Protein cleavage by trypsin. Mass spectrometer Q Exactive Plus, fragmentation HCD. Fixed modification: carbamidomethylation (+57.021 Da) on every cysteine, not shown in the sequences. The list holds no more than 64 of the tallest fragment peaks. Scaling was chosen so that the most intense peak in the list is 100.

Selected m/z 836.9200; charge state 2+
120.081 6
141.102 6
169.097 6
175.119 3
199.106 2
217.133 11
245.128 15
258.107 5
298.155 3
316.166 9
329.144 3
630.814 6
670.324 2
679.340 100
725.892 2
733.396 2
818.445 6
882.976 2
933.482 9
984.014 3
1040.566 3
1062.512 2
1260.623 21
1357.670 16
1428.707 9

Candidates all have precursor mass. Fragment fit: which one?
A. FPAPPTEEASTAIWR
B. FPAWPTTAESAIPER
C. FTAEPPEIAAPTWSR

A, sequence FPAPPTEEASTAIWR. Counting the matched b and y ions gives 11 for A, 6 for B and 1 for C.

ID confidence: 0.99
Assignments: 175.12: y1, 733.40: y6, 933.48: y8, 1062.51: y9, 1260.62: y11, 630.81: y11^2+, 1357.67: y12, 679.34: y12^2+, 1428.71: y13, 245.13: b2, 316.17: b3, 298.16: b3-H2O, 217.13: a2, 141.10: int. PA-CO, 169.10: int. PA, 199.11: int. PT, 120.08: imm. F